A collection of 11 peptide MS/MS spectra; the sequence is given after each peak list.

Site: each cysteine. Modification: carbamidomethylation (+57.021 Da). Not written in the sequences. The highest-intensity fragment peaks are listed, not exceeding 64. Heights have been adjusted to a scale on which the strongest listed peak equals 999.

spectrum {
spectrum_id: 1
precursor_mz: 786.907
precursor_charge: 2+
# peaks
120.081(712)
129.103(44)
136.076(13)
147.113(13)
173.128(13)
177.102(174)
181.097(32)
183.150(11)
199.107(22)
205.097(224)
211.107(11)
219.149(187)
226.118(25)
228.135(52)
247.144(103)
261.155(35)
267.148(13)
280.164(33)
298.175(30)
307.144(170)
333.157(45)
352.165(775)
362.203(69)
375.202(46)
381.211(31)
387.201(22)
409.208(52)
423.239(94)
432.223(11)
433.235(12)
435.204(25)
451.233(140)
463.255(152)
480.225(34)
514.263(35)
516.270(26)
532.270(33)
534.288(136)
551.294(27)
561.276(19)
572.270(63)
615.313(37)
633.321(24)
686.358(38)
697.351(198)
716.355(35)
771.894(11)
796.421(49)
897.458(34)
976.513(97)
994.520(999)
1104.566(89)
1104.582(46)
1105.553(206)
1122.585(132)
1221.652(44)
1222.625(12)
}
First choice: GFFVQPTVYATTNK (99%)
Cleavages seen: 11 of 13
Measured neutral mass: 1571.799 Da
Assignments: y9 = 994.520; b3 = 352.165; imm(F) = 120.081; b2 = 205.097; y10-NH3 = 1105.553; y6 = 697.351; internal-FV-CO = 219.149; a2 = 177.102; y4 = 463.255; b4 = 451.233; y5 = 534.288; y10 = 1122.585; internal-FV = 247.144; y9-H2O = 976.513; a4 = 423.239; y10-H2O = 1104.566; y3 = 362.203; internal-VQ = 228.135; y7 = 796.421; internal-FVQ = 375.202; y1-H2O = 129.103; y11 = 1221.652; y2 = 261.155; internal-PTV-H2O = 280.164; internal-PT-H2O = 181.097; internal-PTV = 298.175; internal-QP = 226.118; internal-PTVYAT = 633.321; internal-PT = 199.107; b5-H2O = 561.276; y1 = 147.113; imm(Y) = 136.076

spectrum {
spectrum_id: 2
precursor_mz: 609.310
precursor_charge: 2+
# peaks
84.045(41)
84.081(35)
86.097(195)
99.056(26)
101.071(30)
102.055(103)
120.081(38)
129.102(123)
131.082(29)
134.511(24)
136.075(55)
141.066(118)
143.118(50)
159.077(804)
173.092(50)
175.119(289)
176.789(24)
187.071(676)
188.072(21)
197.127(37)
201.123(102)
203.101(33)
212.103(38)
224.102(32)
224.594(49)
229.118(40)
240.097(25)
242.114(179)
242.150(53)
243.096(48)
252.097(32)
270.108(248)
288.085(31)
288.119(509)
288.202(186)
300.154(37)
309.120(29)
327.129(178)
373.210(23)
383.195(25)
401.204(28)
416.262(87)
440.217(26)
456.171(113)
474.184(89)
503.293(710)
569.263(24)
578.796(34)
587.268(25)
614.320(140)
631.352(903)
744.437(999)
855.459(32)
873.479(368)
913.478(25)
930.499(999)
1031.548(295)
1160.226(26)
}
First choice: DATGELQSQLR (99%)
Cleavages seen: 9 of 10
Measured neutral mass: 1216.605 Da
Assignments: y8 = 930.499; y6 = 744.437; y5 = 631.352; a2 = 159.077; y4 = 503.293; b2 = 187.071; b3 = 288.119; y7 = 873.479; y9 = 1031.548; y1 = 175.119; b3-H2O = 270.108; imm(L/I) = 86.097; y2 = 288.202; b4-H2O = 327.129; y5-NH3 = 614.320; b5-H2O = 456.171; imm(E) = 102.055; b5 = 474.184; y3 = 416.262; internal-LQ = 242.150; internal-AT = 173.092; imm(E-H2O) = 84.045; internal-GEL = 300.154; imm(Q) = 101.071; internal-TGEL = 401.204; b6 = 587.268; y8-NH3 = 913.478

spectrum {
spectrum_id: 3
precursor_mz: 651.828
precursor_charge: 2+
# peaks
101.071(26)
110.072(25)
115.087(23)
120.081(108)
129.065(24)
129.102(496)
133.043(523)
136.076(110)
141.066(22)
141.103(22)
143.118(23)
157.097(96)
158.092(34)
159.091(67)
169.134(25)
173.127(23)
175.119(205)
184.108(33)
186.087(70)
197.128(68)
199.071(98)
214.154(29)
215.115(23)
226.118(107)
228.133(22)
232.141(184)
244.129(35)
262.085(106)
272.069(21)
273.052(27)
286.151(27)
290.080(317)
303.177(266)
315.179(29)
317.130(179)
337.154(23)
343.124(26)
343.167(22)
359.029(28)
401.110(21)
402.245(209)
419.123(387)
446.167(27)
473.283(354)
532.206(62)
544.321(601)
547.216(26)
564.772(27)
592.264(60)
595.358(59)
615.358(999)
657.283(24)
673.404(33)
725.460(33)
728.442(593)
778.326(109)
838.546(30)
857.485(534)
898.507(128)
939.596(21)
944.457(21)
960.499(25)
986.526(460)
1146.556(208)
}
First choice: GVCEELAAAVAGR (99%)
Cleavages seen: 11 of 12
Measured neutral mass: 1301.641 Da
Assignments: y7 = 615.358; y6 = 544.321; y8 = 728.442; y9 = 857.485; imm(C(cam)) = 133.043; a2 = 129.102; y10 = 986.526; internal-CEE = 419.123; y5 = 473.283; internal-CE = 290.080; y3 = 303.177; y4 = 402.245; y11 = 1146.556; y1 = 175.119; y2 = 232.141; b3 = 317.130; internal-CE-CO = 262.085; b2 = 157.097; internal-CEEL = 532.206; y1-NH3 = 158.092; y3-NH3 = 286.151; b4 = 446.167; y11-H2O 2+ = 564.772; internal-AG-CO = 101.071; internal-AG = 129.065; y2-NH3 = 215.115; internal-VAG = 228.133; internal-CE-H2O = 272.069; internal-CEE-H2O = 401.110

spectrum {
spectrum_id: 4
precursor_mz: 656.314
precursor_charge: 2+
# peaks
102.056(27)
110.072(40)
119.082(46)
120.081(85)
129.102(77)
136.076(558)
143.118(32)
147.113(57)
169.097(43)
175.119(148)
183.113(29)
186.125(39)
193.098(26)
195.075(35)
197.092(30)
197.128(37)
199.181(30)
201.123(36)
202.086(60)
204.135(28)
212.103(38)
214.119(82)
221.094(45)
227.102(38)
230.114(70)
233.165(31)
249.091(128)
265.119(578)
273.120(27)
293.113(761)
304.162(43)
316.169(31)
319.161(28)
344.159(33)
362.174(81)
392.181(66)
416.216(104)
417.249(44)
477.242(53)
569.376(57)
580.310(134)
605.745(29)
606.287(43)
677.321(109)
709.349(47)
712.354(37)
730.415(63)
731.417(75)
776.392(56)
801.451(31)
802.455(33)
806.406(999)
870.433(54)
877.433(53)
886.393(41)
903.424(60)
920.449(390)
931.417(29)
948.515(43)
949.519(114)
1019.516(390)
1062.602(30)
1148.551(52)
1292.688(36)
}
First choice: YEVNPEYIER (99%)
Cleavages seen: 9 of 9
Measured neutral mass: 1310.613 Da
Assignments: y6 = 806.406; b2 = 293.113; a2 = 265.119; imm(Y) = 136.076; y8 = 1019.516; y7 = 920.449; y1 = 175.119; y4 = 580.310; internal-VN = 214.119; b3 = 392.181; y7-NH3 = 903.424; y9 = 1148.551; y5 = 709.349; y3 = 417.249; y2 = 304.162; internal-VN-CO = 186.125; internal-NP = 212.103; internal-PE = 227.102; imm(E) = 102.056

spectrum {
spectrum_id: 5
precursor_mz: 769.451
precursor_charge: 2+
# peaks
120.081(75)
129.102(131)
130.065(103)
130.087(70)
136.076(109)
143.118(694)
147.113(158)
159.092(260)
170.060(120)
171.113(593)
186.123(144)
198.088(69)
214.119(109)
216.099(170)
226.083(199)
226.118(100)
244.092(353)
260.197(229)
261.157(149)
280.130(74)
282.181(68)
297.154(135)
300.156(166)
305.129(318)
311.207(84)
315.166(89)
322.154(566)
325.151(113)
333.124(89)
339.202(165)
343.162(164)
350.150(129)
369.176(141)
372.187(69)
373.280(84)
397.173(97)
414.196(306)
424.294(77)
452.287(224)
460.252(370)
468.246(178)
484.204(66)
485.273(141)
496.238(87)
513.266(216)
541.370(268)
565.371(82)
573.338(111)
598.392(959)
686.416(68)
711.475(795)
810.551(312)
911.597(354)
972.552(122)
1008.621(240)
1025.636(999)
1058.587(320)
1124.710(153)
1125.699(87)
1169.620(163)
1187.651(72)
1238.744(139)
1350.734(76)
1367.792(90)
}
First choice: AVENVNTVIGPALIK (99%)
Cleavages seen: 12 of 14
Measured neutral mass: 1536.887 Da
Assignments: y10 = 1025.636; y6 = 598.392; y7 = 711.475; a2 = 143.118; b2 = 171.113; y9 = 911.597; internal-EN = 244.092; y8 = 810.551; b4 = 414.196; y5 = 541.370; y10-NH3 = 1008.621; y2 = 260.197; b5 = 513.266; internal-EN-H2O = 226.083; internal-NT = 216.099; b3 = 300.156; internal-IGPA = 339.202; internal-VEN = 343.162; y1 = 147.113; y11 = 1124.710; internal-NV-CO = 186.123; a5 = 485.273; y12 = 1238.744; internal-VNT-H2O = 297.154; y1-H2O = 129.102; internal-VEN-H2O = 325.151; internal-NV = 214.119; internal-GPA = 226.118; b4-NH3 = 397.173; y13 = 1367.792; internal-VNT = 315.166; b5-NH3 = 496.238; y3 = 373.280; y1-NH3 = 130.087; internal-NT-H2O = 198.088; internal-PAL = 282.181

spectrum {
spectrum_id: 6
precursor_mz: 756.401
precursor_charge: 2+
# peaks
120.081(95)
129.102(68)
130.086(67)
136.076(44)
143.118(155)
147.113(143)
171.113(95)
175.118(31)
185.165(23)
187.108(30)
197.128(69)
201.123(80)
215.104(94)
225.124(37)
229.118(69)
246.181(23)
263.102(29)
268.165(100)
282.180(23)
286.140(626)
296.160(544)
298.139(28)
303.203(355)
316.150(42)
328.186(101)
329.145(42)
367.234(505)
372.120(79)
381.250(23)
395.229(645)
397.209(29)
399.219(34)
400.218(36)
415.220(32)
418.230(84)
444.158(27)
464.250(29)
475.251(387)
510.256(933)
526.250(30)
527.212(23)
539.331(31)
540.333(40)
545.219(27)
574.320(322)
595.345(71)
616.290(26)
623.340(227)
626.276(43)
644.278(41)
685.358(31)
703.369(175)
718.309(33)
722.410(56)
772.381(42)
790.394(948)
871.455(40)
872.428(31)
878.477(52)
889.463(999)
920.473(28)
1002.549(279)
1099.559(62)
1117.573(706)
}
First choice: (-17.03)-QIAVDIVSEVGDGVK (99%)
Cleavages seen: 13 of 14
Measured neutral mass: 1510.787 Da
Assignments: y9 = 889.463; y8 = 790.394; b5 = 510.256; y11 = 1117.573; b4 = 395.229; internal-AVD = 286.140; b3 = 296.160; a4 = 367.234; y5 = 475.251; y3 = 303.203; y6 = 574.320; y10 = 1002.549; b6 = 623.340; y7 = 703.369; internal-AV-CO = 143.118; y1 = 147.113; internal-VDI = 328.186; a3 = 268.165; internal-AV = 171.113; internal-VD = 215.104; y4 = 418.230; internal-DI-CO = 201.123; a6 = 595.345; internal-DI = 229.118; a2 = 197.128; y1-H2O = 129.102; y1-NH3 = 130.086; y11-H2O = 1099.559; b7 = 722.410; internal-VGDG = 329.145; y8-H2O = 772.381; internal-VSE = 316.150; y9-H2O = 871.455; b2 = 225.124; y4-H2O = 400.218; internal-DIVS = 415.220; y7-H2O = 685.358; y9-NH3 = 872.428; internal-VS = 187.108; internal-VSE-H2O = 298.139; b9-H2O = 920.473; y2 = 246.181

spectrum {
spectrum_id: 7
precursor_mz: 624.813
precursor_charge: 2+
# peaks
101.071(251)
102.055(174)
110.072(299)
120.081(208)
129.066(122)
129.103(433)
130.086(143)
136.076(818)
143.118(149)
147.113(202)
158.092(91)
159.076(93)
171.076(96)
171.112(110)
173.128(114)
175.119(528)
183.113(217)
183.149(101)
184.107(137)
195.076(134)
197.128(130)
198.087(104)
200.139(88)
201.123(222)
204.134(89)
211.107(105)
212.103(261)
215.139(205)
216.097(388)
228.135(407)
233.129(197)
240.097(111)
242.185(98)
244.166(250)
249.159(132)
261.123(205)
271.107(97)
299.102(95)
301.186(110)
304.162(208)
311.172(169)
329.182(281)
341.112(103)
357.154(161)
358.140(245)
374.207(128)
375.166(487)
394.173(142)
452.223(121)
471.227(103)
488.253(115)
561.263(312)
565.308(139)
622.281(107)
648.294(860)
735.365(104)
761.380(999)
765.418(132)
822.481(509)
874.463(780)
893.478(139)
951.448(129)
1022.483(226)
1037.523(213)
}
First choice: NPYLLSGAEER (99%)
Cleavages seen: 7 of 10
Measured neutral mass: 1247.611 Da
Assignments: y7 = 761.380; y6 = 648.294; imm(Y) = 136.076; y8 = 874.463; y1 = 175.119; b3 = 375.166; internal-SGA = 216.097; y5 = 561.263; internal-LSGA = 329.182; b2 = 212.103; internal-GA-CO = 101.071; b3-NH3 = 358.140; internal-LS = 201.123; internal-LS-H2O = 183.113; y9 = 1037.523; y2 = 304.162; internal-PY = 261.123; internal-PY-CO = 233.129; imm(E) = 102.055; b3-H2O = 357.154; a2 = 184.107; b2-NH3 = 195.076; internal-PYL = 374.207; internal-GA = 129.066; b4 = 488.253; internal-LS-CO = 173.128; internal-SGA-H2O = 198.087; b4-NH3 = 471.227; y1-NH3 = 158.092

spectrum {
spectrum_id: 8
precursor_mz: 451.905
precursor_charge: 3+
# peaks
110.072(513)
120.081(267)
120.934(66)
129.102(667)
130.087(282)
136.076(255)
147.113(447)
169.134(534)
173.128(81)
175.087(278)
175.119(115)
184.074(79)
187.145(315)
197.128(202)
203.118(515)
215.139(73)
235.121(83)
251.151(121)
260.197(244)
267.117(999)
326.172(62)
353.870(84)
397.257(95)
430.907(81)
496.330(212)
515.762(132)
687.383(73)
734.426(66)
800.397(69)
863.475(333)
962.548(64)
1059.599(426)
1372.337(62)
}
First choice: M(+15.99)FPVETHVHIK (99%)
Cleavages seen: 8 of 10
Measured neutral mass: 1352.693 Da
Assignments: a2 = 267.117; y1-H2O = 129.102; internal-PV-CO = 169.134; imm(H) = 110.072; y1 = 147.113; y9 = 1059.599; y7 = 863.475; y1-NH3 = 130.087; imm(F) = 120.081; y2 = 260.197; y4 = 496.330; internal-PV = 197.128; internal-HI = 251.151; y3 = 397.257; y9 3+ = 353.870; y6 = 734.426; y8 = 962.548; internal-PVE = 326.172

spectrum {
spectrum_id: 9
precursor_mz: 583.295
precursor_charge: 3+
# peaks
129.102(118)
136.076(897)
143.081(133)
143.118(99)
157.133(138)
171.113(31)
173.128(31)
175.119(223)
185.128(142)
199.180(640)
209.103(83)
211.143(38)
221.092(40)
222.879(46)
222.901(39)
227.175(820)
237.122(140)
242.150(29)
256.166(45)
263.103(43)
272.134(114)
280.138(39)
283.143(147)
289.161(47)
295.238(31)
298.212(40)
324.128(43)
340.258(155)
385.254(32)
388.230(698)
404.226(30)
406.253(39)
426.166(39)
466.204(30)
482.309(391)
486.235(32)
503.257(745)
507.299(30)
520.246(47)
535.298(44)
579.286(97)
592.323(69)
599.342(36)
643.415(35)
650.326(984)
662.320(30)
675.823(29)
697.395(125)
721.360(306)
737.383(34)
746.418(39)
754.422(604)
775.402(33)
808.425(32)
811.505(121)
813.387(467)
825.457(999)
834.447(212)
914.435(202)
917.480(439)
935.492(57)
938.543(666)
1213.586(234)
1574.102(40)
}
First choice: AALAAHGELTYFDVNR (99%)
Cleavages seen: 13 of 15
Measured neutral mass: 1746.863 Da
Assignments: y5 = 650.326; imm(Y) = 136.076; y4 = 503.257; y3 = 388.230; y6 = 813.387; b10-H2O = 917.480; b8 = 721.360; y10 = 1213.586; y1 = 175.119; b9 = 834.447; y7 = 914.435; internal-AL = 185.128; internal-AL-CO = 157.133; b2 = 143.081; y2-NH3 = 272.134; internal-AH = 209.103; b7 = 592.323; b10 = 935.492; y2 = 289.161; b3 = 256.166; b6 = 535.298; internal-HGE = 324.128; internal-FD = 263.103; internal-AAH = 280.138; internal-YFD = 426.166; y4-NH3 = 486.235; y11 2+ = 675.823

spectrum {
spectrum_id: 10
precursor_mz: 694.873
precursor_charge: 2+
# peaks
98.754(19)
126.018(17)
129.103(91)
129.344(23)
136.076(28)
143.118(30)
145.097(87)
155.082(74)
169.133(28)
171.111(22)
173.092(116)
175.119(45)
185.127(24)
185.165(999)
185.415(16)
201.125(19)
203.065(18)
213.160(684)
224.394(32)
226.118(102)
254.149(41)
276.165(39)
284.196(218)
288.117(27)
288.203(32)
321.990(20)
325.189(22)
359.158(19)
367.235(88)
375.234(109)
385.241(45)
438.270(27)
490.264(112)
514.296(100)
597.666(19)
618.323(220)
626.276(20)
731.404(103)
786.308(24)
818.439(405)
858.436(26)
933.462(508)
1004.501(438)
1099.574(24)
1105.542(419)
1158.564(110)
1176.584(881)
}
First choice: LVATADSIQDVTR (99%)
Cleavages seen: 11 of 12
Measured neutral mass: 1387.731 Da
Assignments: a2 = 185.165; y11 = 1176.584; b2 = 213.160; y8 = 933.462; y9 = 1004.501; y10 = 1105.542; y7 = 818.439; y5 = 618.323; b3 = 284.196; internal-AT = 173.092; y4 = 490.264; y11-H2O = 1158.564; y3 = 375.234; y6 = 731.404; b4-H2O = 367.235; internal-AT-CO = 145.097; internal-AT-H2O = 155.082; b4 = 385.241; y1 = 175.119; y2 = 276.165; internal-VA-CO = 143.118; b5-H2O = 438.270; internal-TAD = 288.117; internal-VA = 171.111; internal-SI = 201.125; internal-ATAD = 359.158; internal-DS = 203.065

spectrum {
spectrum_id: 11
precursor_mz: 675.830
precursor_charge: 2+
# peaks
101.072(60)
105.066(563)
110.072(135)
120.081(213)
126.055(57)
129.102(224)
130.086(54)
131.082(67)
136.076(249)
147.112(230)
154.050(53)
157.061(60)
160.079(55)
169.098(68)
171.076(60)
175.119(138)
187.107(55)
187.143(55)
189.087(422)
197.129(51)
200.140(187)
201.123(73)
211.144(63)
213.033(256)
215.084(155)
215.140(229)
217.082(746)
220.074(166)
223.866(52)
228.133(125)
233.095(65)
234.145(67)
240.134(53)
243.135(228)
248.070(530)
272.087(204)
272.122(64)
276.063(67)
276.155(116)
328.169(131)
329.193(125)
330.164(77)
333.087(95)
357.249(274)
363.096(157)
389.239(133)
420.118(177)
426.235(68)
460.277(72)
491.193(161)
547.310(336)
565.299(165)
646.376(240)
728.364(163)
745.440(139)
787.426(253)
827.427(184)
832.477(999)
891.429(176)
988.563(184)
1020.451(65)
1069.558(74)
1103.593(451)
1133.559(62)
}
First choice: SCDGVSVVSALEK (99%)
Cleavages seen: 11 of 12
Measured neutral mass: 1349.645 Da
Assignments: y8 = 832.477; b2 = 248.070; y11 = 1103.593; y5 = 547.310; y6 = 646.376; y1 = 147.112; y1-H2O = 129.102; y10 = 988.563; b4 = 420.118; a2 = 220.074; b3 = 363.096; y7 = 745.440; y3 = 389.239; y2 = 276.155; internal-CDG = 333.087; y4 = 460.277; internal-DGV = 272.122; y1-NH3 = 130.086

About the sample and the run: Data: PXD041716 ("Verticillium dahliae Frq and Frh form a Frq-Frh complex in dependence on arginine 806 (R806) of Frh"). Sampled organism(s): Verticillium dahliae JR2. Digested with trypsin. Instrument = Q Exactive HF. The peak lists were processed by MaxQuant, which moves fragments of known charge to their 1+ m/z.